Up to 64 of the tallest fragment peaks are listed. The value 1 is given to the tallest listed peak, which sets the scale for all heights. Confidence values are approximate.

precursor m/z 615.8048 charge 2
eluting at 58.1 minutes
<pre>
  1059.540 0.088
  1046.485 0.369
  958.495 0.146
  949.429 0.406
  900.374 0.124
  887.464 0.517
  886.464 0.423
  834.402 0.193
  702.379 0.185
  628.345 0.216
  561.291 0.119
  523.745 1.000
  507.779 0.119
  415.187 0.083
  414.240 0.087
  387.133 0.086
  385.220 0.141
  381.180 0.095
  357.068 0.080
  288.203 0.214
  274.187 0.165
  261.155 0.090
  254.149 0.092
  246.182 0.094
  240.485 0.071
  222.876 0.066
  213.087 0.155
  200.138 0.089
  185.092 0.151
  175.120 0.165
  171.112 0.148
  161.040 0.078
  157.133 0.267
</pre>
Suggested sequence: LAPDC(+71.04)VGEEVK (moderate)
Ion assignments:
246.182  y2
561.291  y5
834.402  y7
949.429  y8
1046.485  y9
523.745  y9(2+)
157.133  a2
387.133  internal-PDC(+71.04)

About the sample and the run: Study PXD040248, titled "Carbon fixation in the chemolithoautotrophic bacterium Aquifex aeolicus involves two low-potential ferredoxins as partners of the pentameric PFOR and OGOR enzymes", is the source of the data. The sample was sourced from Aquifex aeolicus. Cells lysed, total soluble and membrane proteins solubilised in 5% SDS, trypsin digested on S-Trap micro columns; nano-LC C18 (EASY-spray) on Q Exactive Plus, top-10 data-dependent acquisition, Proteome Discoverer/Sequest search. Recorded for this sample: strain: VF5; material: cells; medium: SME mineral medium with H2/CO2 and thiosulfate; time: late exponential phase; extract: soluble fraction. Proteins were proteolysed with trypsin. Note that fragmentation was by HCD.